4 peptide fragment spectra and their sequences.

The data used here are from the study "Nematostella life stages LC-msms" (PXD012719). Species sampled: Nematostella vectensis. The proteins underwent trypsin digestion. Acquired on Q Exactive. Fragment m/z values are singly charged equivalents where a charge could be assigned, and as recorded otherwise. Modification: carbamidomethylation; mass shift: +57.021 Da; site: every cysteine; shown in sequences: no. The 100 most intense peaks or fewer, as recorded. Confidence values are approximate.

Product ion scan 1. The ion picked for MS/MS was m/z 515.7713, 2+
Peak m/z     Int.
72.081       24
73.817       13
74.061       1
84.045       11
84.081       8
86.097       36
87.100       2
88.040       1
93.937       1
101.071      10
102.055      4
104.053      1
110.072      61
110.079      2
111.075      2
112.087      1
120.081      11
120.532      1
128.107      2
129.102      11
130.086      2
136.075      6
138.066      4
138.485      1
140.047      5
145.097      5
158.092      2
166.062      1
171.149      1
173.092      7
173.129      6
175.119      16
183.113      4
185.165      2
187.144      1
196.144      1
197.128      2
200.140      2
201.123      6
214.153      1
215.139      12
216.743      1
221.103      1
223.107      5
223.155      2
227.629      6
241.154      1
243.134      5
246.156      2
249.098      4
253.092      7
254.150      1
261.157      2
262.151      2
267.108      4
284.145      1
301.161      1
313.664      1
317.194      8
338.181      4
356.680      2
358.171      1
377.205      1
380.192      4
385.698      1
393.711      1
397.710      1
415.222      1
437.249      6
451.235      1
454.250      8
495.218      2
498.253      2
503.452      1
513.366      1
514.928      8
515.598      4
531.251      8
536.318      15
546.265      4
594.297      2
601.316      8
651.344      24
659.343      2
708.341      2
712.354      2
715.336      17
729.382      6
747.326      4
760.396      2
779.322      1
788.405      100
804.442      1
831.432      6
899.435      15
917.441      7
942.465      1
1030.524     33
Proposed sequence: IEHDVVYR
Confidence in the match: 99%
Calculated mass: 1029.5243 Da; Taxon: Nematostella vectensis
Matched peaks:
y1	175.12
y2	338.18
y3	437.25
y4	536.32
y5	651.34
y6	788.41
y7	917.44
b2	243.13
b3	380.19
b4	495.22
y1-NH3	158.09
y6-H2O 2+	385.70
y7-H2O	899.44
a2	215.14
precursor	1030.52
int EH-H2O	249.10
int HD	253.09
int EH	267.11
Imm-V	72.08
Imm-E-H2O	84.05
Imm-L/I	86.10
Imm-D	88.04
Imm-E	102.06
Imm-H	110.07
Imm-R-NH3	112.09
Imm-Y	136.08
Imm-L/I M+1	87.10
Imm-H M+1	111.08

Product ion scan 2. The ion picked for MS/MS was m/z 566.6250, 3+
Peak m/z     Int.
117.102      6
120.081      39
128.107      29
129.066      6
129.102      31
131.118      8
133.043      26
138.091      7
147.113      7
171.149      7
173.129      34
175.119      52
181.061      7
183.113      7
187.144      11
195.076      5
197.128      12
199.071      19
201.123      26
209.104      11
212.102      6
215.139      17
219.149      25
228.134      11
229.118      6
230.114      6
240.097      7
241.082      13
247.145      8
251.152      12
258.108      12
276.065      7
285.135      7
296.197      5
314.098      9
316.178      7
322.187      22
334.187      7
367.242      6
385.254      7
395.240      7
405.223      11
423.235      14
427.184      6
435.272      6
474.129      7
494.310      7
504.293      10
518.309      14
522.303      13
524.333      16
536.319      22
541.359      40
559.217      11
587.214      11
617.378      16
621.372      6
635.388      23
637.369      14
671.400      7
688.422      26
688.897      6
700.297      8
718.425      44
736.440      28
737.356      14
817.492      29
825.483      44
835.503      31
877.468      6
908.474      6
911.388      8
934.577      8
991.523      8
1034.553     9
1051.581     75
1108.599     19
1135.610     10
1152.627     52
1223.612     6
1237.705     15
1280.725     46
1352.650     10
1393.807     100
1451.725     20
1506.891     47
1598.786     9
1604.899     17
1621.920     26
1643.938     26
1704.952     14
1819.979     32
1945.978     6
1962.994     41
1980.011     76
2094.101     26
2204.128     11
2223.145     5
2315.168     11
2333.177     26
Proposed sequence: VFVEDSIKDEFLEK
Confidence in the match: 90%
Calculated mass: 1696.8560 Da; Taxon: Nematostella vectensis
Matched peaks:
y1	147.11
y7	908.47
y9	1108.60
y10	1223.61
y11	1352.65
y12	1451.73
y13	1598.79
b2	247.15
y1-H2O	129.10
a2	219.15
Imm-F	120.08

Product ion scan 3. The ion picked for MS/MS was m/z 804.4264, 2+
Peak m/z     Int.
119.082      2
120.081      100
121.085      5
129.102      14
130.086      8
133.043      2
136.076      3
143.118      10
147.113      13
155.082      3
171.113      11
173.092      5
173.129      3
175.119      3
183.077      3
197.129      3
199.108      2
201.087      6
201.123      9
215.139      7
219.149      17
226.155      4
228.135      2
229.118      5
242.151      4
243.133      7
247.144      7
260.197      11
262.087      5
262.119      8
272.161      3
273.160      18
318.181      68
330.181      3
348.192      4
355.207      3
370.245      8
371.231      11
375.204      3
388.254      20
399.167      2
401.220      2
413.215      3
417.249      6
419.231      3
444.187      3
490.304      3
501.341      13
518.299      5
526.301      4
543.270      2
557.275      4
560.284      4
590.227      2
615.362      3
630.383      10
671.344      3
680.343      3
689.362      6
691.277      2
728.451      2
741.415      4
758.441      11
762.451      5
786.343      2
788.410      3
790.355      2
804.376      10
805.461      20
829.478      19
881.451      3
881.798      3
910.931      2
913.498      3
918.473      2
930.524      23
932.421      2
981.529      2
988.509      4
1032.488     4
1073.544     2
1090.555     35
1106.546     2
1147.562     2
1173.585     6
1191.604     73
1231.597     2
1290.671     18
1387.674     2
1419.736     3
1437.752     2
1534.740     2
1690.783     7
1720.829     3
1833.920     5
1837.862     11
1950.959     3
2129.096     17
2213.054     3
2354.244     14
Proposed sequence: GLFVTCTAQEIQIK
Confidence in the match: 99%
Calculated mass: 1606.8389 Da; Taxon: Nematostella vectensis
Matched peaks:
y1	147.11
y2	260.20
y3	388.25
y4	501.34
y5	630.38
y6	758.44
y7	829.48
y8	930.52
y9	1090.56
y10	1191.60
y11	1290.67
y12	1437.75
b2	171.11
b3	318.18
b4	417.25
b5	518.30
y1-H2O	129.10
y1-NH3	130.09
y3-H2O	370.25
y3-NH3	371.23
y6-NH3	741.42
y8-NH3	913.50
y10-H2O	1173.59
y12-H2O	1419.74
a2	143.12
a5	490.30
int TA-H2O	155.08
int TA	173.09
int VT-CO	173.13
int VT	201.12
int EI-CO	215.14
int FV-CO	219.15
int IQ	242.15
int EI	243.13
int FV	247.14
int TC	262.09
int FVT-H2O	330.18
int FVT	348.19
Imm-F	120.08
Imm-C(cam)	133.04
Imm-F M+1	121.09

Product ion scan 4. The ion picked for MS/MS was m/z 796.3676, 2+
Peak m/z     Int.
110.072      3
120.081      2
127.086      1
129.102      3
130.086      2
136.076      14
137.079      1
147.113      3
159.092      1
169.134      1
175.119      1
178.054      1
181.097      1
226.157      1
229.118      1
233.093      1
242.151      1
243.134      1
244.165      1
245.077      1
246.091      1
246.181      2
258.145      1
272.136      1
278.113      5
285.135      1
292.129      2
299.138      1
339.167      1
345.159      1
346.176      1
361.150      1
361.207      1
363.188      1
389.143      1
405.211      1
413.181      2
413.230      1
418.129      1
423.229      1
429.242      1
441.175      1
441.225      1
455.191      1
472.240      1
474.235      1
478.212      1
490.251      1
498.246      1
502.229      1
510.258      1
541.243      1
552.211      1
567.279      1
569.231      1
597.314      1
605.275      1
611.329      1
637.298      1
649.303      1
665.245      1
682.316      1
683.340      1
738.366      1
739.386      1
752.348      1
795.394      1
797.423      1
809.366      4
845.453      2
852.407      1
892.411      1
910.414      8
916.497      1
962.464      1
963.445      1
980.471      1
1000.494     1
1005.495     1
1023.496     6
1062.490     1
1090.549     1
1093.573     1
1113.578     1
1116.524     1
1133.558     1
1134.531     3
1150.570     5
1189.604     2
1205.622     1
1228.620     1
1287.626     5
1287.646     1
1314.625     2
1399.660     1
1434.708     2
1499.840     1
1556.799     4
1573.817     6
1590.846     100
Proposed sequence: GGYYQLTGFDEDVK
Confidence in the match: 99%
Calculated mass: 1590.7202 Da; Taxon: Nematostella vectensis
Matched peaks:
y1	147.11
y2	246.18
y3	361.21
y4	490.25
y5	605.28
y6	752.35
y7	809.37
y8	910.41
y9	1023.50
y11	1314.63
b3	278.11
b4	441.18
b5	569.23
b6	682.32
y1-H2O	129.10
y1-NH3	130.09
y4-H2O	472.24
y8-H2O	892.41
y9-H2O	1005.50
y10-H2O	1133.56
y10-NH3	1134.53
y10-H2O 2+	567.28
y11-NH3 2+	649.30
b5-NH3	552.21
a4	413.18
a5	541.24
int YQL	405.21
int YYQ	455.19
Imm-F	120.08
Imm-Y	136.08
Imm-Y M+1	137.08